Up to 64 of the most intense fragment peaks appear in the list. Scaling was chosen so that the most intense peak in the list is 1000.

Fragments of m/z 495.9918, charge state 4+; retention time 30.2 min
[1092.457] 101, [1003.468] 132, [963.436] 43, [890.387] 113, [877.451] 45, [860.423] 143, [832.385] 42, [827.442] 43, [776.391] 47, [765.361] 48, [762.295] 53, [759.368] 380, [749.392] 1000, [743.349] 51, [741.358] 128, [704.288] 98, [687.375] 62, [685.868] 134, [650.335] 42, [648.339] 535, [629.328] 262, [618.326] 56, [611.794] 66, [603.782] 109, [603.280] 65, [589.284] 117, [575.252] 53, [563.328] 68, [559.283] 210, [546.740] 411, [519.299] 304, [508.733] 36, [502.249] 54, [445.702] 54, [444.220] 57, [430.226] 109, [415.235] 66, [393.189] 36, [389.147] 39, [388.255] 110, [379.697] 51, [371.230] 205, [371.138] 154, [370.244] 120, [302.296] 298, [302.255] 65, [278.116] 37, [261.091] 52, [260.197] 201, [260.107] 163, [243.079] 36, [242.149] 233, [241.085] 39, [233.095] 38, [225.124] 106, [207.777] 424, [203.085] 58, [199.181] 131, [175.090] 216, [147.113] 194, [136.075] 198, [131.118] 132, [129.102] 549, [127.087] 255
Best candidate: AMKDEEKMELQEMQLK (50%); else AMKDEEKMEIQEMQLK (50%)
The sequence fits with Ile and with Leu.
Marked peaks for the leading candidate:
129.102,y1-H2O
648.339,y5
546.740,b9++
759.368,y6-NH3
519.299,y4
175.090,a2
371.230,y3-NH3
260.197,y2
147.113,y1
371.138,int. QEM-H2O
370.244,y3-H2O
388.255,y3
1092.457,b9
704.288,b6
603.280,b10++
203.085,b2
575.252,b5
379.697,y6-H2O++
776.391,y6
963.436,b8
832.385,b7
389.147,int. QEM

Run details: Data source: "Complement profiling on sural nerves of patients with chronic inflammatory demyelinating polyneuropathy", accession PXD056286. Sample organism: Homo sapiens. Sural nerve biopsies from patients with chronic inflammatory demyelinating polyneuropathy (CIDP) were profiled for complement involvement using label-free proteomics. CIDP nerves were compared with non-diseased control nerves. Recorded for this sample: material: sural nerve. Digested with trypsin. The mass spectrometer used was Q Exactive HF, with HCD as the fragmentation method.